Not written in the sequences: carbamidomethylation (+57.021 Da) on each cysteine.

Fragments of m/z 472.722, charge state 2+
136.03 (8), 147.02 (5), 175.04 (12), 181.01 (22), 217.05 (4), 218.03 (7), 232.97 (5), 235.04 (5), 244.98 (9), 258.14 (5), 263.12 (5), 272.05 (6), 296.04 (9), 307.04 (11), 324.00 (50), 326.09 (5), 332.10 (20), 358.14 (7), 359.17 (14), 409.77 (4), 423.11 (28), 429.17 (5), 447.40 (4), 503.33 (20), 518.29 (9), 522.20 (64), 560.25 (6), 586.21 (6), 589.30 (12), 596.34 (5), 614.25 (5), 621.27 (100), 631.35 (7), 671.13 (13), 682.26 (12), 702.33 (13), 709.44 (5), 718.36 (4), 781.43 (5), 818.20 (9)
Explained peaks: 175.04 = y1, 272.05 = y2, 359.17 = y3, 522.20 = y4, 621.27 = y5, 781.43 = y6, 324.00 = b2, 423.11 = b3, 586.21 = b4, 307.04 = b2-NH3, 296.04 = a2
Hits:
* YCVYSPR (confidence 0.99)
Mods: only the fixed ones
Formula: C42H61N11O12S
Cleavages seen: 6 of 6
Neutral mass: 943.429 Da

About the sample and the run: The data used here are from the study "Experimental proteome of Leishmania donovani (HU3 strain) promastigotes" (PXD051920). The sample under study is from Leishmania donovani. Sample conditions: strain: HU3; material: promastigote cells; time: mid-logarithmic growth phase; medium: RPMI with 10% fetal bovine serum and hemin. Protease for the digest: trypsin. Acquired on LTQ Orbitrap Velos. Low-resolution MS/MS; allow 0.5 m/z on fragment masses.